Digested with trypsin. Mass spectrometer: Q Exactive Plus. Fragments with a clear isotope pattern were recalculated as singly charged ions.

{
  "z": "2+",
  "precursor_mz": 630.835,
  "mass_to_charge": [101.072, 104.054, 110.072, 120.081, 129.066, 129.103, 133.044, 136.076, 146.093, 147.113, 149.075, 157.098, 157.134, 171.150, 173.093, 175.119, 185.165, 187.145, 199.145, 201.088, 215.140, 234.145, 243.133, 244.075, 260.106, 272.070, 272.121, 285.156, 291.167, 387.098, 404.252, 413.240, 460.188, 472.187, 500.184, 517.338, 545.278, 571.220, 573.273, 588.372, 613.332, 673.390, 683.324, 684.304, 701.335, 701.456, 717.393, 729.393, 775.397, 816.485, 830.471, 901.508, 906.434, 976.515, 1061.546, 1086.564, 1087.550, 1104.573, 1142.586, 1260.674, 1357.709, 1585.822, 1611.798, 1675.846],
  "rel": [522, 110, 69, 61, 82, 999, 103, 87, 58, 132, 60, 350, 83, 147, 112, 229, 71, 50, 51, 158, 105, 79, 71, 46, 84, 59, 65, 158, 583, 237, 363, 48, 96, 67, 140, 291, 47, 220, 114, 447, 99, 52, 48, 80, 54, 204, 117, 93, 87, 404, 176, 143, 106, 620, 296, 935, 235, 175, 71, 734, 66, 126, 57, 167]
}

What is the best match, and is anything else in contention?
GVQC[+57.0215]DLALIGSK (high, 99%)

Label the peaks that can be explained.
a2 = 129.10; y10-H2O = 1086.56; y9 = 976.52; y3 = 291.17; Q immonium = 101.07; y6 = 588.37; y8 = 816.49; y4 = 404.25; b2 = 157.10; y5 = 517.34; y10-NH3 = 1087.55; y7 = 701.46; y10 = 1104.57; b3 = 285.16; y1 = 147.11; C(cam) immonium = 133.04; internal-C[+57.0215]DLA = 460.19; y2 = 234.15; internal-DLAL = 413.24

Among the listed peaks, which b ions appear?
b2 and b3.

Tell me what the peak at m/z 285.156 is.
Identity of m/z 285.156: b3 - the first 3 residues (GVQ), charge 1+.

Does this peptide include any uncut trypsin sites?
No.